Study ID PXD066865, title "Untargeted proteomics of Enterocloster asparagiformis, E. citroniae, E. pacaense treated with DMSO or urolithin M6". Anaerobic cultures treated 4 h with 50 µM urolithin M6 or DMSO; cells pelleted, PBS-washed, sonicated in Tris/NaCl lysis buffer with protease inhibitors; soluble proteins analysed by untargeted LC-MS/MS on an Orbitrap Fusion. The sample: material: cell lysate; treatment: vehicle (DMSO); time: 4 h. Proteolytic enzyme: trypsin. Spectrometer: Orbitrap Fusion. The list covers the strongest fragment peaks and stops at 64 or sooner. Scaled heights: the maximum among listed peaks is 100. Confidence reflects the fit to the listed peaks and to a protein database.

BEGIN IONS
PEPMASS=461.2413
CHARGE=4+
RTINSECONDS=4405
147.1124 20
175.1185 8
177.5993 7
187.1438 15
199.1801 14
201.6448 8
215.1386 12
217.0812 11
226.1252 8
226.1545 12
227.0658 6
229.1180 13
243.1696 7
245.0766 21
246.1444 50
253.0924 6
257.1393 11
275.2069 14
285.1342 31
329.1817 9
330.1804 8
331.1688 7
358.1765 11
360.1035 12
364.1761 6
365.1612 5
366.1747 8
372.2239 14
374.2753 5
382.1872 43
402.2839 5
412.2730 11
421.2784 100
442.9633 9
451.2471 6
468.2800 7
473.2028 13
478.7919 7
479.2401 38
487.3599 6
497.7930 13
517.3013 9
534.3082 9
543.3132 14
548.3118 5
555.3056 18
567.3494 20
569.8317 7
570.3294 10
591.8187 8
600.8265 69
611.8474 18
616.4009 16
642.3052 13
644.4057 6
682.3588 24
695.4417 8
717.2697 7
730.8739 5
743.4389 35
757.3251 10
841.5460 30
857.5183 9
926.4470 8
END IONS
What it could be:
1) HFPPYDEDPKELVKK, secure, 99%
Elemental formula: C86H128N20O25 | Calculated monoisotopic mass: 1840.9359 Da | Precursor error: +0.1 ppm | Share of listed intensity explained: 64% | Bonds covered: 12 of 14 | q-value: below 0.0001 | Neutral mass: 1840.936 Da | Order taken from the database: H1-F2, P9-K10
Fragment matches: 147.1124 = y1 | 217.0812 = internal DE-CO | 226.1545 = internal PK | 227.0658 = internal DE-H2O | 245.0766 = internal DE | 257.1393 = a2 | 275.2069 = y2 | 285.1342 = b2 | 358.1765 = internal PPY | 360.1035 = internal DED | 364.1761 = b3-H2O | 374.2753 = y3 | 382.1872 = b3 | 412.2730 = y7-H2O++ | 421.2784 = y7++ | 451.2471 = a4 | 468.2800 = internal PKEL | 473.2028 = internal PPYD | 478.7919 = y8++ | 479.2401 = b4 | 487.3599 = y4 | 534.3082 = y9-H2O++ | 543.3132 = y9++ | 567.3494 = internal PKELV | 591.8187 = y10-H2O++ | 600.8265 = y10++ | 616.4009 = y5 | 642.3052 = b5 | 682.3588 = y11++ | 695.4417 = internal PKELVK | 717.2697 = internal PPYDED | 757.3251 = b6 | 841.5460 = y7